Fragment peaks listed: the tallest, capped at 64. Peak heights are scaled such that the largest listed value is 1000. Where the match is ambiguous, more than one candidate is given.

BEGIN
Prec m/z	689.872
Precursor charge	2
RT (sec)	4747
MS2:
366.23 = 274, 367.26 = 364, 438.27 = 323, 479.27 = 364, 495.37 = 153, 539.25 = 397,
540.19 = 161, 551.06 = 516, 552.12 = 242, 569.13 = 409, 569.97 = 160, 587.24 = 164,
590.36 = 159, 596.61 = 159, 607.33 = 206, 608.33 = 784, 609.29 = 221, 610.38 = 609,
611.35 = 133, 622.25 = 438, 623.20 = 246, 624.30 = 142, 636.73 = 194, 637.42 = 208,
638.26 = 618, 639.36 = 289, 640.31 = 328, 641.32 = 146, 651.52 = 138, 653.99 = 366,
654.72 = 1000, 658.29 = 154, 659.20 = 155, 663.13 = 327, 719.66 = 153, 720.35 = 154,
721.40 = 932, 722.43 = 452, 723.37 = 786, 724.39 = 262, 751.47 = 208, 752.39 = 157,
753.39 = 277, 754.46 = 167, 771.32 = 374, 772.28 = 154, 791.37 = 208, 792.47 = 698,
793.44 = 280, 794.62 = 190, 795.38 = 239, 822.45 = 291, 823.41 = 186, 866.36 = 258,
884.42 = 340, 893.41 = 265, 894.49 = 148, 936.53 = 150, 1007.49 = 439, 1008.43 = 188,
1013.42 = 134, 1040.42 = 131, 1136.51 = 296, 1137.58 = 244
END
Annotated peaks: 366.23 = y3; 479.27 = y4; 608.33 = y5; 721.40 = y6; 792.47 = y7; 893.41 = y8; 1007.49 = y9; 1136.51 = y10; 587.24 = b5; 658.29 = b6; 771.32 = b7; 1013.42 = b9; 753.39 = b7-18; 569.13 = b5-18 or y10(2+); 609.29 = y5 M+1; 722.43 = y6 M+1; 754.46 = b7-18 M+1; 772.28 = b7 M+1; 793.44 = y7 M+1; 894.49 = y8 M+1; 1008.43 = y9 M+1; 1137.58 = y10 M+1
Suggested sequence: ELENTALELSQK[+4.0251]
Estimated confidence: confident
Mods: a SILAC label on K12
Calculated monoisotopic mass: 1377.7289 Da
Matched intensity: 38%
Bond coverage: 8 of 11
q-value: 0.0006
From protein: Golgin subfamily A member 4 (GOLGA4, Q13439)
Taxon: Homo sapiens
Measured neutral mass: 1377.729 Da
Order not fixed by the main ion series: E1-L2, S10-K12

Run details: Source species: Homo sapiens. Protease: trypsin. Acquired on LTQ Orbitrap Velos with CID. The fragment scans are low resolution (about ±0.5 m/z).